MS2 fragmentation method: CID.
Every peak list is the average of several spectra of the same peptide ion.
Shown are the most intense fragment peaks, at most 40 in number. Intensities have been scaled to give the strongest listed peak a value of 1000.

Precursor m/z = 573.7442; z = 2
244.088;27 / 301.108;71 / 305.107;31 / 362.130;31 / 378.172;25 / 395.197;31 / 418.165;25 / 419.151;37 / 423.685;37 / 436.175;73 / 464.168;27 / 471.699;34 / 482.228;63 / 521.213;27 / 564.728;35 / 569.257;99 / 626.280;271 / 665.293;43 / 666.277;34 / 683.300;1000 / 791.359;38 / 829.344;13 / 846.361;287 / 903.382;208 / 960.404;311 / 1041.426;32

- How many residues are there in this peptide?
  12 residues long.

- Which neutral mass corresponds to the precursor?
  Multiplying (m/z − 1.00728) by 2 gives a neutral mass of 1145.474 Da.

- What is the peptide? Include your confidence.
  DAGGYGGSSYGR
Match confidence: very strong, 99%
Lower-ranked matches: none in contention

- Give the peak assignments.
  b3 = 244.088, b4 = 301.108, y3-NH3 = 378.172, y3 = 395.197, y8^2 = 423.685, a5 = 436.175, b5 = 464.168, y10-H2O^2 = 471.699, y4 = 482.228, precursor-H2O^2 = 564.728, y5 = 569.257, y6 = 626.280, y7-H2O = 665.293, y7-NH3 = 666.277, y7 = 683.300, y8-NH3 = 829.344, y8 = 846.361, y9 = 903.382, y10 = 960.404

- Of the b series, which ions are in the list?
  b3, b4 and b5.

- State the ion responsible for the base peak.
  At m/z 683.300 the ion is y7, which denotes the last 7 residues (GGSSYGR), charge 1+.

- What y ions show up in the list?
  y3, y4, y5, y6, y7, y8, y9 and y10.